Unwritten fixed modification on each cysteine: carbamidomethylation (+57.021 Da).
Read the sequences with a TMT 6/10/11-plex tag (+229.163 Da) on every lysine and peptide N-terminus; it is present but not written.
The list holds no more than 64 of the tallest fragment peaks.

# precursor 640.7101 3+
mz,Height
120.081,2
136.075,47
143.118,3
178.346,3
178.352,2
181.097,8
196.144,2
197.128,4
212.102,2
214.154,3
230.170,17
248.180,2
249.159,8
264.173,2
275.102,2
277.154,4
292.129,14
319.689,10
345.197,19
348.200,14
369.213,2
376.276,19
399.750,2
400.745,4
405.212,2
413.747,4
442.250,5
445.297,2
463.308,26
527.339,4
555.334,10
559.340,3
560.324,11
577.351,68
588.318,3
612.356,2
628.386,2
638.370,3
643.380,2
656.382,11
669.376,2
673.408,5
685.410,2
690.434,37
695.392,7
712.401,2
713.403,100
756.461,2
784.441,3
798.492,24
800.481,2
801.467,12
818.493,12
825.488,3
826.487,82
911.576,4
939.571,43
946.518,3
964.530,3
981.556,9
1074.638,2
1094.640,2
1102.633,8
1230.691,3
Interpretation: DPLTGILYQINSK (almost certain)
Modifications: only the fixed ones; Elemental formula: C82[13C]8H148N18[15N]2O25; Matched intensity: 88%; From protein: Macrophage mannose receptor 1 (Mrc1, Q61830); Position in protein: 223-235; Measured neutral mass: 1919.108 Da
Annotation: [(136.075, "imm(Y)"), (230.170, "cleaved tag"), (249.159, "LY-CO internal"), (277.154, "LY internal"), (292.129, "YQ internal"), (345.197, "b1"), (369.213, "PLTG internal"), (376.276, "y1"), (400.745, "y5-H2O++"), (405.212, "LYQ internal"), (442.250, "b2"), (445.297, "y2-H2O"), (463.308, "y2"), (527.339, "a3"), (555.334, "b3"), (559.340, "y3-H2O"), (560.324, "y3-NH3"), (577.351, "y3"), (628.386, "a4"), (638.370, "b4-H2O"), (656.382, "b4"), (673.408, "y4-NH3"), (685.410, "a5"), (690.434, "y4"), (695.392, "b5-H2O"), (713.403, "b5"), (798.492, "a6"), (800.481, "y5-H2O"), (801.467, "y5-NH3"), (818.493, "y5"), (826.487, "b6"), (911.576, "a7"), (939.571, "b7"), (964.530, "y6-NH3"), (981.556, "y6"), (1074.638, "a8"), (1094.640, "y7"), (1102.633, "b8"), (1230.691, "b9")]

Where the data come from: Species in the dataset: Homo sapiens and Mus musculus. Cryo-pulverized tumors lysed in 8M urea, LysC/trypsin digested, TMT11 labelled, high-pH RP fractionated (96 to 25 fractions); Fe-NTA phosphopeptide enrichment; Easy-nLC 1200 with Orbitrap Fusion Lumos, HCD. The sample: material: patient-derived xenograft tumor; clinical group: ER-positive breast cancer; fraction: 05. Protease used: trypsin. The fragmentation method was HCD.